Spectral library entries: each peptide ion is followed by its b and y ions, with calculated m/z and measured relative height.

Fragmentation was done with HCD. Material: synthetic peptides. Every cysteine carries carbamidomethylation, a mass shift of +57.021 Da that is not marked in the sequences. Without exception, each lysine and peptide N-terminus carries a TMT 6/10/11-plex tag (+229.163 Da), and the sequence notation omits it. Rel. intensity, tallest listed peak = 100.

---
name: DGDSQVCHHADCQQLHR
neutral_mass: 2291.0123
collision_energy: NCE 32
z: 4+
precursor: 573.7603
mass_to_charge: [1164.533,1128.494,1027.474,991.435,974.418,956.437,841.410,831.405,806.328,780.849,732.336,726.312,681.379,668.799,651.299,633.280,604.278,582.770,553.320,537.887,517.246,484.544,425.262,421.208,402.219,345.197,312.178,175.119,156.593]
abundance: [13.0,6.0,38.0,17.0,5.0,13.0,16.0,16.0,6.0,12.0,52.0,21.0,6.0,7.0,11.0,13.0,32.0,17.0,23.0,6.0,70.0,7.0,33.0,7.0,14.0,18.0,31.0,100.0,6.0]
label: ["y(9)","b(8)","y(8)","b(7)","y(16)++","y(7)","y(6)","b(6)","b(12)++","y(12)++","b(5)","b(11)++","y(5)","b(10)++","y(10)++","b(9)++","b(4)","y(9)++","y(4)","b(12)+++","b(3)","b(11)+++","y(3)","y(6)++","b(2)","b(1)","y(2)","y(1)","y(2)++"]

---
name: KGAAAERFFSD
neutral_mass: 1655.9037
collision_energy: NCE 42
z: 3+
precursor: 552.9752
mass_to_charge: [1070.490,1013.469,986.604,942.432,871.394,857.561,800.357,786.524,715.487,671.315,644.450,587.428,571.856,493.805,429.284,393.766,368.145,358.247,322.728,294.218,221.077,134.045]
abundance: [29.8,5.3,5.3,10.5,8.8,3.5,3.5,5.3,1.8,24.6,1.8,5.3,3.5,100.0,100.0,79.0,5.3,43.8,26.3,21.1,50.9,21.1]
label: ["y(10)","y(9)","b(6)","y(8)","y(7)","b(5)","y(6)","b(4)","b(3)","y(5)","b(2)","b(1)","b(7)++","b(6)++","b(5)++","b(4)++","y(3)","b(3)++","b(2)++","b(1)++","y(2)","y(1)"]

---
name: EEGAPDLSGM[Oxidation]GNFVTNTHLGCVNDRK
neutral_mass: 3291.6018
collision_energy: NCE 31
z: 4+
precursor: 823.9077
mass_to_charge: [1550.699,1403.631,1289.588,1232.567,1190.651,1176.573,1133.057,1104.546,1085.531,1077.567,1031.028,1028.510,1002.518,945.496,941.478,893.106,871.962,828.394,822.428,784.718,771.904,755.707,736.700,714.883,713.367,687.688,668.681,664.359,630.667,616.314,595.829,581.644,548.621,545.277,539.287,532.377,514.938,510.777,488.255,476.924,443.242,381.227,376.276,359.213,266.692]
abundance: [2.0,3.0,3.0,8.0,3.0,7.0,8.0,4.0,19.0,6.0,34.0,30.0,16.0,37.0,39.0,3.0,65.0,58.0,100.0,8.0,27.0,9.0,7.0,17.0,1.0,10.0,4.0,20.0,9.0,62.0,10.0,7.0,9.0,4.0,14.0,10.0,2.0,1.0,5.0,2.0,3.0,1.0,3.0,2.0,5.0]
label: ["b(13)","b(12)","b(11)","b(10)","y(8)","y(19)++","y(18)++","y(17)++","b(9)","y(7)","y(16)++","b(8)","y(15)++","y(14)++","b(7)","y(22)+++","y(13)++","b(6)","y(12)++","y(19)+++","y(11)++","y(18)+++","y(17)+++","y(10)++","b(5)","y(16)+++","y(15)+++","y(9)++","y(14)+++","b(4)","y(8)++","y(13)+++","y(12)+++","b(3)","y(7)++","y(2)","y(11)+++","y(6)++","b(2)","y(10)+++","y(9)+++","y(4)++","y(1)","b(1)","y(2)++"]